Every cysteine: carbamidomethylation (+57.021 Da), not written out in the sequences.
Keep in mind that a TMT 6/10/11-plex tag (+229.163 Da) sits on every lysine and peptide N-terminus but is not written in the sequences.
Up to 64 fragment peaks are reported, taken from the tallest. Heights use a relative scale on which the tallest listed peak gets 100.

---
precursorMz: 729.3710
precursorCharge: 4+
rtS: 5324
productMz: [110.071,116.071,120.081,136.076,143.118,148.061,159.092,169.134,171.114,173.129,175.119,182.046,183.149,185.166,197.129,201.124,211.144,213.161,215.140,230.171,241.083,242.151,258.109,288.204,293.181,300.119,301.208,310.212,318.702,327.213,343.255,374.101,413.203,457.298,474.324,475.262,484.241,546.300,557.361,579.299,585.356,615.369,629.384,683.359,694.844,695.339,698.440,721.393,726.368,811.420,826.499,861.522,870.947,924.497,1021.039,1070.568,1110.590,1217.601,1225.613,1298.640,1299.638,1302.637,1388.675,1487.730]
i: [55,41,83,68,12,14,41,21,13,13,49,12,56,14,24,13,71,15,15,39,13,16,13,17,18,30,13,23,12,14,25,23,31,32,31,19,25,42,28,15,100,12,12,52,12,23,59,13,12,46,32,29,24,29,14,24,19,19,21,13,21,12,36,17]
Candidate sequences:
  LNQLQEDM(ox)PLVYDWLQHAQATR (prob. 99%)
Mods: oxidation on M8
Chemical formula: C126[13C]4H201N34[15N]O39S
Explained intensity: 61%
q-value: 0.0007
Peak annotations: 175.119 y1, 475.262 y4, 546.300 y5, 683.359 y6, 811.420 y7, 924.497 y8, 1110.590 y9, 1225.613 y10, 1388.675 y11, 694.844 y11++, 1487.730 y12, 343.255 b1, 457.298 b2, 585.356 b3, 698.440 b4, 826.499 b5, 1070.568 b7, 1217.601 b8, 557.361 a3, 183.149 internal-PL-CO, 185.166 internal-LV-CO, 211.144 internal-PL, 213.161 internal-LV, 242.151 internal-QL, 258.109 internal-QE, 310.212 internal-PLV, 110.071 imm H, 136.076 imm Y, 159.092 imm W, 230.171 tag ion

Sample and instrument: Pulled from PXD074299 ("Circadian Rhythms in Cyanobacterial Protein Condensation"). Taxonomy: Synechococcus elongatus PCC 7942 = FACHB-805. The study asks how the circadian clock controls glycogen metabolism in the cyanobacterium Synechococcus elongatus PCC 7942, focusing on rhythmic condensation of glycogen synthase GlgA. Cells collected at dawn and dusk were separated into insoluble pellet and soluble supernatant fractions, and their proteomes were compared by TMT-labelled quantitative proteomics. The sample: strain: PCC 7942; time: dawn; extract: insoluble pellet fraction. Digestion protease: trypsin. Instrument: Orbitrap Fusion Lumos, HCD.